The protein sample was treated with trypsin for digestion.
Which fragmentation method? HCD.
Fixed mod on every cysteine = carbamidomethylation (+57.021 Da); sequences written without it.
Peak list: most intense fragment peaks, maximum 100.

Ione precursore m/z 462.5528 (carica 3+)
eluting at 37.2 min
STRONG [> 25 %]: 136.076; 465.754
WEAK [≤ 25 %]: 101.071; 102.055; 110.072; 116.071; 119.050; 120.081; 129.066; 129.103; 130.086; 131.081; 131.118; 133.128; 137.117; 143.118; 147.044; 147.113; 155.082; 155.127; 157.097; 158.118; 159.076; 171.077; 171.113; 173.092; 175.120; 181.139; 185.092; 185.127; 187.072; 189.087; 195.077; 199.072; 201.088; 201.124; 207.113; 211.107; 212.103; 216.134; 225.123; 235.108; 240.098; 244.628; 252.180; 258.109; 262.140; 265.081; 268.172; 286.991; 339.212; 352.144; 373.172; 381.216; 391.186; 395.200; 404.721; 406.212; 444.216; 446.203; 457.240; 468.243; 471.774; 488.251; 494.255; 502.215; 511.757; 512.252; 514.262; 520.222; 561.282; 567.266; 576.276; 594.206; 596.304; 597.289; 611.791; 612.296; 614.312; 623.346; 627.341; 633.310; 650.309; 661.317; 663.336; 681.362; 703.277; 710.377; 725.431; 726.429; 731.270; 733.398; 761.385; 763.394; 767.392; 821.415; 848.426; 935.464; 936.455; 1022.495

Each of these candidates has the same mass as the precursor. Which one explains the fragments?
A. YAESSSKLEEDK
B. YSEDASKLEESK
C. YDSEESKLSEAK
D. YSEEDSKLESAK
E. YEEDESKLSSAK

The answer is YAESSSKLEEDK, option A. b and y ions matched to peaks: 13 for A, 3 for B, 3 for C, 2 for D and 2 for E.

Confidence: 0.99
Assigned peaks:
- 102.055: imm E
- 129.103: y1-H2O
- 130.086: y1-NH3
- 136.076: imm Y
- 147.113: y1
- 173.092: AE-CO internal
- 201.088: AE internal
- 207.113: a2
- 216.134: SK internal
- 235.108: b2
- 262.140: y2
- 373.172: y3-H2O
- 391.186: y3
- 468.243: y8^2
- 502.215: y4-H2O
- 511.757: y9^2
- 520.222: y4
- 567.266: y10-H2O^2
- 576.276: y10^2
- 611.791: y11^2
- 612.296: y11^2 iso1
- 633.310: y5
- 848.426: y7
- 935.464: y8
- 1022.495: y9